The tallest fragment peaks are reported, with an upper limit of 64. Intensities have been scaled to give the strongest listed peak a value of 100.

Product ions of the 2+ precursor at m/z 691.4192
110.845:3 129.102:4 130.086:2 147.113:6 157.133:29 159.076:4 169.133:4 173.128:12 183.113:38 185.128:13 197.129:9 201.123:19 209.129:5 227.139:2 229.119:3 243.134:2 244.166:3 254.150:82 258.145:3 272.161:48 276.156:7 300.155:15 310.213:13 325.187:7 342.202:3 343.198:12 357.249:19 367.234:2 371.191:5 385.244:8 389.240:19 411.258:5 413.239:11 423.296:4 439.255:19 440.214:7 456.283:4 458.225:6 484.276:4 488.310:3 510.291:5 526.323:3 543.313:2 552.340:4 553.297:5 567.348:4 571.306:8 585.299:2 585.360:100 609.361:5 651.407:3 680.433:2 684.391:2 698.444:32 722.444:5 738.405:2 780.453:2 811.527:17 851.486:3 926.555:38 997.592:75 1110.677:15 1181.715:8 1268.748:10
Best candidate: ISAIADILPVLEK
Match confidence: 0.99
PTMs: none
Chemical formula: C64H112N14O19
Bonds covered: 12 of 12
Taxon: Dehalobacter restrictus
Observed mass: 1380.824 Da
Order taken from the database: none
Ions assigned: 129.102 y1-H2O | 130.086 y1-NH3 | 147.113 y1 | 157.133 internal AI-CO | 159.076 internal SA | 169.133 internal PV-CO | 173.128 a2 | 183.113 b2-H2O | 185.128 internal AI | 197.129 internal PV | 201.123 b2 | 229.119 internal DI | 243.134 internal LE | 244.166 a3 | 254.150 b3-H2O | 258.145 y2-H2O | 272.161 b3 | 276.156 y2 | 300.155 internal IAD | 310.213 internal LPV | 342.202 internal DIL | 343.198 internal SAIA | 357.249 a4 | 367.234 b4-H2O | 371.191 internal AIAD | 385.244 b4 | 389.240 y3 | 413.239 internal IADI | 423.296 internal ILPV | 439.255 internal DILP | 456.283 b5 | 488.310 y4 | 543.313 a6 | 553.297 b6-H2O | 567.348 y5-H2O | 571.306 b6 | 585.360 y5 | 680.433 y6-H2O | 684.391 b7 | 698.444 y6 | 811.527 y7 | 926.555 y8 | 997.592 y9 | 1110.677 y10 | 1181.715 y11 | 1268.748 y12

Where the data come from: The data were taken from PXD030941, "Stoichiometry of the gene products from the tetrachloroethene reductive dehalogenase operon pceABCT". Taxon: Dehalobacter restrictus. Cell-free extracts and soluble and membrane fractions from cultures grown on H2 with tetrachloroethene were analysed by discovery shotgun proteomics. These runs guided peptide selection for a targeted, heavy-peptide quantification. The enzyme used for digestion was trypsin. For these measurements the instrument was Orbitrap Exploris 480 and fragmentation was done by HCD.